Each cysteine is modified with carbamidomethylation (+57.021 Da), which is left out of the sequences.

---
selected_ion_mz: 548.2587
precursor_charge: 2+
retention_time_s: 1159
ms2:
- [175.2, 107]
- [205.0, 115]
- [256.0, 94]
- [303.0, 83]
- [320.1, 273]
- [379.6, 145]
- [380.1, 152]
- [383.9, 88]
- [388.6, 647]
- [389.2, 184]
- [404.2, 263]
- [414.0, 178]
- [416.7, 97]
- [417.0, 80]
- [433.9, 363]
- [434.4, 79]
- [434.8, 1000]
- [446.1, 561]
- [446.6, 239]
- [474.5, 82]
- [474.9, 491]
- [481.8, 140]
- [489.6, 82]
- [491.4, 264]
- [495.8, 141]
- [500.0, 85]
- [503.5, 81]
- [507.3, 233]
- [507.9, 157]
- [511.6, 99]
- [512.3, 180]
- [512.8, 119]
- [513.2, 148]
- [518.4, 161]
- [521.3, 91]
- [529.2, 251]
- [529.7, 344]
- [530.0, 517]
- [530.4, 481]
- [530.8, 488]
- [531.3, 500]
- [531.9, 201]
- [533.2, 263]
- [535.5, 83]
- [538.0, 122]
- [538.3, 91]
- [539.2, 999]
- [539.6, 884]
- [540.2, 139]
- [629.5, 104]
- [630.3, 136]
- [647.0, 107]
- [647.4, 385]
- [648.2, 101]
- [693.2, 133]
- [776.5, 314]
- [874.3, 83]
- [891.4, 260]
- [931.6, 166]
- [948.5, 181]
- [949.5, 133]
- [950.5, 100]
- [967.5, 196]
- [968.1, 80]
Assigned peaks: 404.2 y3; 533.2 y4; 647.4 y5; 776.5 y6; 388.6 y6 2+; 891.4 y7; 446.1 y7 2+; 948.5 y8; 474.9 y8 2+; 205.0 b2; 320.1 b3; 630.3 y5-NH3; 874.3 y7-NH3; 539.2 prec-H2O 2+; 949.5 y8 iso1
Match: FGDENERTK [99%]
Calculated mass: 1094.4993 Da | Mass error: +3.3 ppm | Backbone bonds with an ion: 6 of 8 | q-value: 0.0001 | Observed mass: 1094.503 Da | Order taken from the database: R7-K9

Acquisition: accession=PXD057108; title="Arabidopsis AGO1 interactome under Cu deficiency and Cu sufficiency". Sampled organism(s): Arabidopsis thaliana. Conditions of this sample: strain: Col-0; material: seedlings; time: 12 days growth; extract: Strep-Tactin affinity purification of TST-AGO1 complexes. Proteins were cut into peptides with trypsin. The instrument in this experiment was Orbitrap Fusion; ions were fragmented by CID. Expect fragment mass errors of up to 0.5 m/z.